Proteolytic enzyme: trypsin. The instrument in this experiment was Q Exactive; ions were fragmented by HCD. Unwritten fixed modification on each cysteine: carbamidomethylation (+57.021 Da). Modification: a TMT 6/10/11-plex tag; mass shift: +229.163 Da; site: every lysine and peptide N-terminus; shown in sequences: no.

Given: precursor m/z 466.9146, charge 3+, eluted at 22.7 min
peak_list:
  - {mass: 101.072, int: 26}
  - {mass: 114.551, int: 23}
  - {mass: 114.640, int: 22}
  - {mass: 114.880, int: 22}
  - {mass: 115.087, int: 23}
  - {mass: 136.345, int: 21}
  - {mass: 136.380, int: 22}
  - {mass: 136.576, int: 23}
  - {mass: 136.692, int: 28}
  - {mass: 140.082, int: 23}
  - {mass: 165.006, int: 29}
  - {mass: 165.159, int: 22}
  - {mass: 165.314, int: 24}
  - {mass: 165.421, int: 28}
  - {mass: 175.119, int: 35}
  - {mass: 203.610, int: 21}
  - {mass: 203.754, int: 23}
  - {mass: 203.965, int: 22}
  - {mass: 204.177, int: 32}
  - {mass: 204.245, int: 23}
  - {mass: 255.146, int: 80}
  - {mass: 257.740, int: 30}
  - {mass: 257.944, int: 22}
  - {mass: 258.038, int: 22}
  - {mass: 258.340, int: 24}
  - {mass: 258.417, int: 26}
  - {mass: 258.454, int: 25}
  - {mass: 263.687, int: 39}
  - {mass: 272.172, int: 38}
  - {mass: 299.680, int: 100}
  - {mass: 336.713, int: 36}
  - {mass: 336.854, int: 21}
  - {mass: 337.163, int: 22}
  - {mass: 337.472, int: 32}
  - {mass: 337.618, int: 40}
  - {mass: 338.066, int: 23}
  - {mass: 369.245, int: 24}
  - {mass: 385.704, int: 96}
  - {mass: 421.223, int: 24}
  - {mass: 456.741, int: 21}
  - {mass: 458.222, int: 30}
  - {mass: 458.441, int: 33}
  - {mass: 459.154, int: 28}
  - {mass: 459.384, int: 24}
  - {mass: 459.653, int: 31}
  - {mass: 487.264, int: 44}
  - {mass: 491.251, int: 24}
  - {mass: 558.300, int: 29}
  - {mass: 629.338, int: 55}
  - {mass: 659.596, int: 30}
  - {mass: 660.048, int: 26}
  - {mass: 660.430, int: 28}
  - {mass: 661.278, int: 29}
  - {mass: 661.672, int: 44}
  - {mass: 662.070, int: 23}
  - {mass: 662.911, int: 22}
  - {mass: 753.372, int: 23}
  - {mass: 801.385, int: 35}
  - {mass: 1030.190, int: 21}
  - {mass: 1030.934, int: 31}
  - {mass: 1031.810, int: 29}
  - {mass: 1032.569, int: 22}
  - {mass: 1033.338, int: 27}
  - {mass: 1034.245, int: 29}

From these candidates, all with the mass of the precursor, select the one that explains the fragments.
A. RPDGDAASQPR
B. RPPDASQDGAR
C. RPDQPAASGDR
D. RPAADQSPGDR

RPDGDAASQPR, candidate A. Count of matched b and y ions: 10 for A, 1 for B, 4 for C and 1 for D.

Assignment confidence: 99%
Fragment assignments:
imm(Q)	101.072
y1	175.119
y2-NH3	255.146
y2	272.172
b3²⁺	299.680
b5²⁺	385.704
b6²⁺	421.223
b7²⁺	456.741
y4	487.264
b8-H2O²⁺	491.251
y5	558.300
y6	629.338
b5-NH3	753.372
y8	801.385